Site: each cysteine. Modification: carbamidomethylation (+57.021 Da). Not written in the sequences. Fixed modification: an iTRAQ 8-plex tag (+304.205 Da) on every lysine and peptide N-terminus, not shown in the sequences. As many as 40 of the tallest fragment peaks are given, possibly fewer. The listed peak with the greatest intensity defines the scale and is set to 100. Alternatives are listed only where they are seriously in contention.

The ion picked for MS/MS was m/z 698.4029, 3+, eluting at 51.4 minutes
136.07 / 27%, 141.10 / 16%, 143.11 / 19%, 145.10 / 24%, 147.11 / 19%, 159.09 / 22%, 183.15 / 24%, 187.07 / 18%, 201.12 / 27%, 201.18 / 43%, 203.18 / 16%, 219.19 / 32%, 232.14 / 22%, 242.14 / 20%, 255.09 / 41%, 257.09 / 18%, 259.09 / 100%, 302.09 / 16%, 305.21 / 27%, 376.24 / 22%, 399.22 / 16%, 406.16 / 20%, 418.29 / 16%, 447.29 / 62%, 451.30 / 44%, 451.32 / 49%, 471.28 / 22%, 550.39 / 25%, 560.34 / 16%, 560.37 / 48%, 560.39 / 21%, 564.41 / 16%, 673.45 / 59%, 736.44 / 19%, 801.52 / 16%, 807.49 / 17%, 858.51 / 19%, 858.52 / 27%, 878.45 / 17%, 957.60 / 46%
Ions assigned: 451.32 is y1+, 550.39 is y2+, 736.44 is y4+, 807.49 is y5+, 376.24 is b1+, 447.29 is b2+, 560.37 is b3+, 673.45 is b4+, 801.52 is b5+, 858.52 is b6+, 957.60 is b7+
Proposed peptide: AAILQGVTEVADAVK (confidence 0.99)
Mods: only the fixed ones; Elemental formula: C79[13C]14H161N23[15N]2O28; Theoretical neutral mass: 2092.2353 Da; Precursor error: -23.1 ppm; Intensity explained: 35%

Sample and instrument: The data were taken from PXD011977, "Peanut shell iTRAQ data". The specimen is from Arachis hypogaea. Recorded for this sample: run type: fraction series; material: shell; extract: high-pH reversed-phase peptide fraction; itraq channels: mixed treatment conditions. Cleavage enzyme: trypsin. Which instrument? TripleTOF 5600.